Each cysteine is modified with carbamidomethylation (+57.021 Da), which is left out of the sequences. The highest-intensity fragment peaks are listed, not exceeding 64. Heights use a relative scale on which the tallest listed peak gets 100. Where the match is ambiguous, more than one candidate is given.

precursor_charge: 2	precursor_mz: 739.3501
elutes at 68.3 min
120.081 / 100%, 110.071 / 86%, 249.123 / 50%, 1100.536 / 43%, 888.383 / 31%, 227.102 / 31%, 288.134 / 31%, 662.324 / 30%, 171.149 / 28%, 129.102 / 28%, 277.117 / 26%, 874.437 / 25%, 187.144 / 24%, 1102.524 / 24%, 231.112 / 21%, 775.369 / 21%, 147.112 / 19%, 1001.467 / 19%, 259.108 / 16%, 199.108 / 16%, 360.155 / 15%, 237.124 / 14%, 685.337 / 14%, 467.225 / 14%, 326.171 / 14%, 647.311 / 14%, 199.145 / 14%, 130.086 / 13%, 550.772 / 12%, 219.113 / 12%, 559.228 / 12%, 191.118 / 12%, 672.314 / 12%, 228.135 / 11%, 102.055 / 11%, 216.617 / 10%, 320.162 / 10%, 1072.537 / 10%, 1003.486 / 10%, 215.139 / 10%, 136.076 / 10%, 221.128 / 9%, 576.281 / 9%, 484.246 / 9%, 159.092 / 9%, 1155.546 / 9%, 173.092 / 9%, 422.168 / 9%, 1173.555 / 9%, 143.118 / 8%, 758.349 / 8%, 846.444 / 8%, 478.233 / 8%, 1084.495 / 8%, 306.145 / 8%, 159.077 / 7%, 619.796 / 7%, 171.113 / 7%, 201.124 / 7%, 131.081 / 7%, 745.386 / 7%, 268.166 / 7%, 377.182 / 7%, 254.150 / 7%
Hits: {"EFTPEVQAS(+27.99)WQK": 0.85, "anything else": 0.15}
PTMs: formylation on S9
Chemical formula: C67H96N16O22
Monoisotopic mass: 1476.6885 Da
Error: -1.9 ppm
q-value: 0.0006
Observed mass: 1476.686 Da
Peak identities: 120.081 = imm. F, 249.123 = a2, 1100.536 = y9, 129.102 = y1-H2O, 277.117 = b2, 874.437 = y7, 775.369 = y6, 147.112 = y1, 259.108 = b2-H2O, 360.155 = b3-H2O, 326.171 = internal-PEV, 647.311 = y5, 130.086 = y1-NH3, 550.772 = y9²⁺, 102.055 = a1, 1003.486 = y8, 576.281 = y4, 159.092 = imm. W, 758.349 = y6-NH3

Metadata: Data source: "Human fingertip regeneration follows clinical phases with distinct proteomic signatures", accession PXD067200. Species of origin: Homo sapiens. Recorded for this sample: material: wound fluid; clinical group: fingertip amputation wound; treatment: silicone finger cap. The proteins underwent trypsin digestion. Instrument for these spectra: Q Exactive HF.